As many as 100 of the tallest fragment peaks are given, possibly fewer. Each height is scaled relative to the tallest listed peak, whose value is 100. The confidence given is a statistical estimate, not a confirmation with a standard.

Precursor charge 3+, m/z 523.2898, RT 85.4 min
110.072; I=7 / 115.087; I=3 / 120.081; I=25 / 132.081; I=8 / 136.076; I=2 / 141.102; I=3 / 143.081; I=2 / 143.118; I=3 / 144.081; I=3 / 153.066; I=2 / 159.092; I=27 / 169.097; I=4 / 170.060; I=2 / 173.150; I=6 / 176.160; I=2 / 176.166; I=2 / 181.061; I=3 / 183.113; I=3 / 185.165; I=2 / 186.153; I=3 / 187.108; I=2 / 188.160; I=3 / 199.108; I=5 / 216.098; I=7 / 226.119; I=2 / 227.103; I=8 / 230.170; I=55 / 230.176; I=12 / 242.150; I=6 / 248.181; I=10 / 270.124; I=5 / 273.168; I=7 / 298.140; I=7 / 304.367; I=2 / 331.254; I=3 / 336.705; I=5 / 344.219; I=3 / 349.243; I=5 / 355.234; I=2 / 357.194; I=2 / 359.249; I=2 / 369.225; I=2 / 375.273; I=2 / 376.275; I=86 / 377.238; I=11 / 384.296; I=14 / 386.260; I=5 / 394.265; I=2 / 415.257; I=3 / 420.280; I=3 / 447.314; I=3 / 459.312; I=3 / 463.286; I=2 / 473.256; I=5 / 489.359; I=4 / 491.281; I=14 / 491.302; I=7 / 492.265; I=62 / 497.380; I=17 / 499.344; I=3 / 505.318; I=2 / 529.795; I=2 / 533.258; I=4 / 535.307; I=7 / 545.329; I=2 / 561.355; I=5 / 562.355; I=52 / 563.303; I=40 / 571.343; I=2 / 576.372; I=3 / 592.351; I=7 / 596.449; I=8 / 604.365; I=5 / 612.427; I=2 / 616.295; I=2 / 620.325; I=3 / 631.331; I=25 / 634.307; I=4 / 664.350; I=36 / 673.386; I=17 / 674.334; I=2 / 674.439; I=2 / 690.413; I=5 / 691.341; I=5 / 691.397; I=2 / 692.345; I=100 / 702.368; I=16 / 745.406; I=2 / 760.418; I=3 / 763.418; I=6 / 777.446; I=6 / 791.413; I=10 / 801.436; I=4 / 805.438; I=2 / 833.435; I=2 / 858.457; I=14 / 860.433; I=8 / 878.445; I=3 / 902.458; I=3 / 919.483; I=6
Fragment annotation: y1 +K[TMT6plex] 376.275 | y2 +W 562.355 | y3 +Q 690.413 | y4 +S 777.446 | b1 +[TMT6plex]-F 377.238 | b2 +D 492.265 | b3 +A 563.303 | b4 +E 692.345 | b5 +V 791.413 | b6 +S 878.445 | y1-NH3 359.249 | y2-NH3 545.329 | y2-NH3^2 273.168 | y3-NH3 673.386 | y4-NH3 760.418 | y7-H2O^2 529.795 | b4-H2O 674.334 | b6-H2O 860.433 | a1 349.243 | a3 535.307 | a4 664.350 | a5 763.418 | internal-VS-H2O 169.097 | internal-VS 187.108 | internal-SQ 216.098 | immonium F 120.081 | immonium W 159.092 | tag ion 230.170
Shortlist:
#1 [TMT6plex]-FDAEVSQWK[TMT6plex] (firm)
Formula: C67[13C]8H112N14[15N]2O20
Monoisotopic mass: 1566.8448 Da
Intensity explained: 63%
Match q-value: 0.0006
Neutral mass: 1566.848 Da
Order not shown by the fragments: none

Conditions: organism=Homo sapiens. Conditions of this sample: run type: fraction series; material: cells; fraction: 5. Digestion of the proteins employed trypsin. MS instrument: Q Exactive HF | fragmentation: HCD.